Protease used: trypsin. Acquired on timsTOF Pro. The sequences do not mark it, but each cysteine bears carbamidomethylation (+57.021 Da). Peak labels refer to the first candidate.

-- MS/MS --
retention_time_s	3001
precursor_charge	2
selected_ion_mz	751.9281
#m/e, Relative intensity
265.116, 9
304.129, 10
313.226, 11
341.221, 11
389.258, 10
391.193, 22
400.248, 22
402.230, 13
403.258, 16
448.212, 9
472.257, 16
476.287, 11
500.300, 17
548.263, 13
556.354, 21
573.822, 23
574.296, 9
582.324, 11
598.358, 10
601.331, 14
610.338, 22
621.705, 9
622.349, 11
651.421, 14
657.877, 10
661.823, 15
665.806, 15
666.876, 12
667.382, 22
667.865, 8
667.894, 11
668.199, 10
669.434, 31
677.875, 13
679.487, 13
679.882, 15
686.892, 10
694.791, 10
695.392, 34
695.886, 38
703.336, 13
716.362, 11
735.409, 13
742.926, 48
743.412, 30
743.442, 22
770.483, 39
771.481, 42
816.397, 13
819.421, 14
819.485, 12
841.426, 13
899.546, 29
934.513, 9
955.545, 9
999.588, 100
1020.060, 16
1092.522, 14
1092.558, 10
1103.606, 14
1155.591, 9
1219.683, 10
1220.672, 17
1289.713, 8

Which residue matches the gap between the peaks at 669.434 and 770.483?
Observed difference: 101.049. Matching residue: threonine (T). Residue mass: 101.048.

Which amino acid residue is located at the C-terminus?
K = lysine.

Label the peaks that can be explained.
400.248 y4 | 556.354 y5 | 669.434 y6 | 770.483 y7 | 999.588 y9 | 500.300 y9 2+ | 1219.683 y11 | 610.338 y11 2+ | 666.876 y12 2+ | 695.392 y13 2+ | 341.221 b4 | 1103.606 b10 | 601.331 y11-H2O 2+ | 657.877 y12-H2O 2+ | 686.892 y13-NH3 2+ | 716.362 b7-NH3 | 742.926 precursor-H2O 2+ | 743.412 precursor-NH3 2+ | 265.116 internal YT | 391.193 internal GLGY

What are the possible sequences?
1) IGLGYTQTLRPGVK | 99%